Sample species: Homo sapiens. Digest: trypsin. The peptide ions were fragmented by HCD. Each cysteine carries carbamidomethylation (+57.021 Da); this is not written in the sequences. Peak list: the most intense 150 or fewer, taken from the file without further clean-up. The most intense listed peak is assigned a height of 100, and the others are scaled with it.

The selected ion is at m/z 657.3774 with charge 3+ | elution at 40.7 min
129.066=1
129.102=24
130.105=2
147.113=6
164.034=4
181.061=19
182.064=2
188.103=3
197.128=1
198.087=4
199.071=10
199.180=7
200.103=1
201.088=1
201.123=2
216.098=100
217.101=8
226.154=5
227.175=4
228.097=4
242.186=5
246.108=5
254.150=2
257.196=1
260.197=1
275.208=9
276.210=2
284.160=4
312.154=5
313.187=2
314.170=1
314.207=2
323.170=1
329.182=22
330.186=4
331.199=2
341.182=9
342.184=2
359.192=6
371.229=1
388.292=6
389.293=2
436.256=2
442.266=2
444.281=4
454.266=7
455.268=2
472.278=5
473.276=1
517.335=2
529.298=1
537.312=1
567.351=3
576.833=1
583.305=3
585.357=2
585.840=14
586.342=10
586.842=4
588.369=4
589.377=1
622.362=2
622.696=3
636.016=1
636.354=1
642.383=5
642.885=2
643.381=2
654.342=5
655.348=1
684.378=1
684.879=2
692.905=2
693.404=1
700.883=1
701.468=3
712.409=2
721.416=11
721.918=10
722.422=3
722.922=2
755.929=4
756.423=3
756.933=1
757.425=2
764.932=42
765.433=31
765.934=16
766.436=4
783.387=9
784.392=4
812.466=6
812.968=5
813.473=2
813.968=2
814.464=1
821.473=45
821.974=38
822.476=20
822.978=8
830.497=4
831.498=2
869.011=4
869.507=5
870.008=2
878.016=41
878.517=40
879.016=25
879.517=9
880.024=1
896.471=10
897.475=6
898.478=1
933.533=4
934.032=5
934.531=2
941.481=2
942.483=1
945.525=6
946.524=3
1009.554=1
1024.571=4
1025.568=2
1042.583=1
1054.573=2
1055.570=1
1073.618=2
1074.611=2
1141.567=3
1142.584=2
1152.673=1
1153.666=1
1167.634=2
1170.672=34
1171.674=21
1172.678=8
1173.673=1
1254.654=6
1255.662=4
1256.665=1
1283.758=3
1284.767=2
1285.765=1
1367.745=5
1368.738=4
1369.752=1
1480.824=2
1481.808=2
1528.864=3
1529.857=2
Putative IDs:
* SQILSGTLPKDELAELKK - 99%
Elemental formula: C87H152N22O29 | Precursor error: +0.4 ppm | Explained intensity: 84% | Bonds covered: 15 of 17 | Source protein: Dedicator of cytokinesis protein 5 (DOCK5, Q9H7D0) | Precursor neutral mass: 1969.110 Da
Annotated peaks: b2 at 216.098, y15++ at 821.473, y14++ at 764.932, y16++ at 878.016, y16++ isotope at 878.517, y15++ isotope at 821.974, y10 at 1170.672, y14++ isotope at 765.433, y16++ 2nd isotope at 879.016, y1-H2O at 129.102, b3 at 329.182, y10 isotope at 1171.674, y15++ 2nd isotope at 822.476, y14++ 2nd isotope at 765.934, y10++ at 585.840, y13++ at 721.416, y10++ isotope at 586.342, b2-NH3 at 199.071, y13++ isotope at 721.918, int(PKD) at 341.182, y16++ 3rd isotope at 879.517, y2 at 275.208, y10 2nd isotope at 1172.678, b2 isotope at 217.101, y15++ 3rd isotope at 822.978, int(LPKD) at 454.266, int(IL-CO) at 199.180, y3 at 388.292, y8 at 945.525, int(LSGT) at 359.192, y1 at 147.113, y15-H2O++ at 812.466, int(SGT) at 246.108, int(LK) at 242.186, y15-H2O++ isotope at 812.968, b3-NH3 at 312.154, int(PK) at 226.154, y11++ at 642.383, y17-NH3++ isotope at 934.032, y16-H2O++ isotope at 869.507, int(PKDELA) at 654.342, y7 at 830.497, y17-NH3++ at 933.533, y16-H2O++ at 869.011, y10++ 2nd isotope at 586.842, y14-H2O++ at 755.929, y14++ 3rd isotope at 766.436, int(SGT-H2O) at 228.097, int(IL) at 227.175, b2-H2O at 198.087, b3 isotope at 330.186, y5 at 588.369, y13++ 2nd isotope at 722.422, int(PKDEL) at 583.305, a2 at 188.103, y8 isotope at 946.524, y14 at 1528.864, y11 at 1283.758, y4 at 517.335, y15-H2O++ 2nd isotope at 813.473, y16-H2O++ 2nd isotope at 870.008, y11++ isotope at 642.885, y9 isotope at 1074.611, y11 isotope at 1284.767, y17-NH3++ 2nd isotope at 934.531, y14 isotope at 1529.857, b4 at 442.266, y13++ 3rd isotope at 722.922, y7 isotope at 831.498, y9 at 1073.618, int(LPKD) isotope at 455.268, int(PKD) isotope at 342.184, int(LS) at 201.123, y13-H2O++ at 712.409, int(ILS) at 314.207, y1-H2O isotope at 130.105, y11++ 2nd isotope at 643.381, y12++ at 692.905, y3 isotope at 389.293, y2 isotope at 276.210, y15-H2O++ 3rd isotope at 813.968, int(PKDELA) isotope at 655.348, int(ELA) at 314.170, y10 3rd isotope at 1173.673, y12++ isotope at 693.404, y11 2nd isotope at 1285.765, b5 at 529.298, y5 isotope at 589.377, y10-H2O++ at 576.833, y9++ at 537.312, int(ELK) at 371.229, y2-H2O at 257.196, int(AE) at 201.088